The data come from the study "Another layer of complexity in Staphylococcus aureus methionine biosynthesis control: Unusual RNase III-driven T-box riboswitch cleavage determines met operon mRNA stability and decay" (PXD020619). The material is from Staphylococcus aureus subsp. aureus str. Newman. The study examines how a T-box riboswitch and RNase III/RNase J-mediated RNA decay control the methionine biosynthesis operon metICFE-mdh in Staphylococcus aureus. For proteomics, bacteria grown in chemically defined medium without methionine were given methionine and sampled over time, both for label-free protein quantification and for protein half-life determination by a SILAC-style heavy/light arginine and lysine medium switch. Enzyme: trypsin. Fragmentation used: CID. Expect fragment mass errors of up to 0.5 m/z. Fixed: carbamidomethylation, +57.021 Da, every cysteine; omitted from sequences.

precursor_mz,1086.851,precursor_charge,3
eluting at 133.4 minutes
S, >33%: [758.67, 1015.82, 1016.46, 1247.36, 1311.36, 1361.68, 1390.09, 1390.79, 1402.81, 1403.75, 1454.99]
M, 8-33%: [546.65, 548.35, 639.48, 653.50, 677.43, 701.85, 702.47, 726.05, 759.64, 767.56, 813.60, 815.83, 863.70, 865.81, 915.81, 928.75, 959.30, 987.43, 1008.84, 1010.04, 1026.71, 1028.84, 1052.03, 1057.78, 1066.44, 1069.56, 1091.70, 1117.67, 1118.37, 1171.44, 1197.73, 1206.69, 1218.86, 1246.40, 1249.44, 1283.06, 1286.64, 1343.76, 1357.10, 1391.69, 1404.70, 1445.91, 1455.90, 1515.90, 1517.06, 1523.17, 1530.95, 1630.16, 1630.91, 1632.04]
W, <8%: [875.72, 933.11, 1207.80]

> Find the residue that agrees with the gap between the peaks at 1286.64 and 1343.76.
A gap of 57.12 fits glycine (G), residue mass 57.02.

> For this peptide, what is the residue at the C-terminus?
Arginine, written R.

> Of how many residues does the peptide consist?
29 amino acid residues.

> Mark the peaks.
548.35 = y_4, 677.43 = y_5 +E, 813.60 = y_6 +K[+8.0142], 928.75 = y_7 +D, 1091.70 = y_8 +Y, 546.65 = y_8++, 1206.69 = y_9 +D, 653.50 = y_10++ +V, 1402.81 = y_11 +P, 701.85 = y_11++, 1515.90 = y_12 +L, 758.67 = y_12++, 1630.91 = y_13 +D, 865.81 = y_14++ +V, 987.43 = y_16++ +GW, 1390.09 = y_25++, 1523.17 = y_27++ +HE, 1015.82 = y_27+++, 639.48 = b_6, 767.56 = b_8 +GA, 1026.71 = b_11 +GSD, 1286.64 = b_13 +FL, 1343.76 = b_14 +G, 863.70 = b_17-H2O++, 1207.80 = y_9 iso1, 1403.75 = y_11 iso1, 1517.06 = y_12 iso1, 1632.04 = y_13 iso1

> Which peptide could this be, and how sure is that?
TIHEGTGAGSDFLGWVDLPVDYDK[+8.0142]EEFSR[+10.0083] (almost certain, 99%)

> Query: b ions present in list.
b6, b8, b11, b13 and b14.

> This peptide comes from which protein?
Glucose-6-phosphate isomerase (pgi, A6QFH3), residues 33 to 61.

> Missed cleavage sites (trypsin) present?
It has none.

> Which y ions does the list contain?
y4, y5, y6, y7, y8, y9, y10, y11, y12, y13, y14, y16, y25 and y27.